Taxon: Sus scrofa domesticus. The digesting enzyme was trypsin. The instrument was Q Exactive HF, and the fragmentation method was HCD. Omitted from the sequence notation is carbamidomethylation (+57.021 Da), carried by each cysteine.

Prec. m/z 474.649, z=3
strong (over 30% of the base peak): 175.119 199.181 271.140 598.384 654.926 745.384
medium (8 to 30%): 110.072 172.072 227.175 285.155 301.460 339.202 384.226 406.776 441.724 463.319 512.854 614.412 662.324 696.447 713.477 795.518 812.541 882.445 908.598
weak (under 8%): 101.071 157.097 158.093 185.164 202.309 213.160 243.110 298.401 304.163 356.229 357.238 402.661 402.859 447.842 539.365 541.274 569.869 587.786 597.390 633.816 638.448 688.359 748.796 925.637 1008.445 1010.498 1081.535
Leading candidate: LLGNVIVVVLARR
Estimated confidence: 0.75
Also possible: LLGNVLVVVLARR (0.25)
The sequence fits with Ile and with Leu.
Precursor neutral mass: 1420.925 Da
Interpreted peaks (best match):
| m/z | ion |
|---|---|
| 158.093 | y(1)-NH3+ |
| 172.072 | GN internal |
| 175.119 | y(1)+ |
| 185.164 | VI-CO internal |
| 199.181 | a(2)+ |
| 213.160 | VI internal |
| 227.175 | b(2)+ |
| 271.140 | GNV internal |
| 285.155 | LGN internal |
| 357.238 | y(6)++ |
| 384.226 | LGNV internal |
| 406.776 | y(7)++ |
| 463.319 | y(8)++ |
| 512.854 | y(9)++ |
| 569.869 | y(10)++ |
| 597.390 | y(5)-NH3+ |
| 598.384 | y(11)++ |
| 614.412 | y(5)+ |
| 654.926 | y(12)++ |
| 696.447 | y(6)-NH3+ |
| 713.477 | y(6)+ |
| 795.518 | y(7)-NH3+ |
| 812.541 | y(7)+ |
| 908.598 | y(8)-NH3+ |
| 925.637 | y(8)+ |
Probable co-eluting peptide: VGGQAGAHGAEALER (3+), giving b(2)+ 157.097, y(2)+ 304.163, b(7)+ 541.274, y(6)+ 688.359, y(7)+ 745.384, y(8)+ 882.445, y(10)+ 1010.498, y(11)+ 1081.535